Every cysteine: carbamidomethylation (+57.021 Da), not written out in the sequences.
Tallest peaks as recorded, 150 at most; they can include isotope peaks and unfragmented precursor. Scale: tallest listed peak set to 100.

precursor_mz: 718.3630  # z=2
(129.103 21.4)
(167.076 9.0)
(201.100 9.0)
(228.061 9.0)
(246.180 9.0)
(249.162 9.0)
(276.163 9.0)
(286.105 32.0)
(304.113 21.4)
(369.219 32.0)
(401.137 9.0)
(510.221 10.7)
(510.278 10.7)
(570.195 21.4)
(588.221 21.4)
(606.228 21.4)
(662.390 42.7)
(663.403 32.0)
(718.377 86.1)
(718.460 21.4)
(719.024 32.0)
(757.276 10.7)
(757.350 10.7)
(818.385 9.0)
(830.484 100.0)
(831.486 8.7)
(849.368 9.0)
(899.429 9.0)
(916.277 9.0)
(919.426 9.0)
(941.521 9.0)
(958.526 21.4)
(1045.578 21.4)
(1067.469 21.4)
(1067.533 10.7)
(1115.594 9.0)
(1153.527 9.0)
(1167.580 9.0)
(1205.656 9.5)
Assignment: SSESSQPAPPVPPR
Estimated confidence: 0.90
Could also be: n/a
Modifications: none
Chemical formula: C61H98N18O22
Intensity explained: 45%
Backbone bonds with an ion: 6 of 13
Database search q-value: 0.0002
Precursor neutral mass: 1434.711 Da
Assigned peaks:
830.484: y8
662.390: y6
286.105: b3-H2O
369.219: y3
304.113: b3
588.221: b6-H2O
606.228: b6
958.526: y9
1045.578: y10
941.521: y9-NH3
1115.594: y11-NH3
831.486: y8 13C

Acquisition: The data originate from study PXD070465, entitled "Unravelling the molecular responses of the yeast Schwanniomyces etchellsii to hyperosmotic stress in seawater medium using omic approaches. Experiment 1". Sample details: organism: Schwanniomyces etchellsii; strain: CECT 11406; material: yeast cells. Proteolysis was carried out with trypsin. Acquired on TripleTOF 6600+.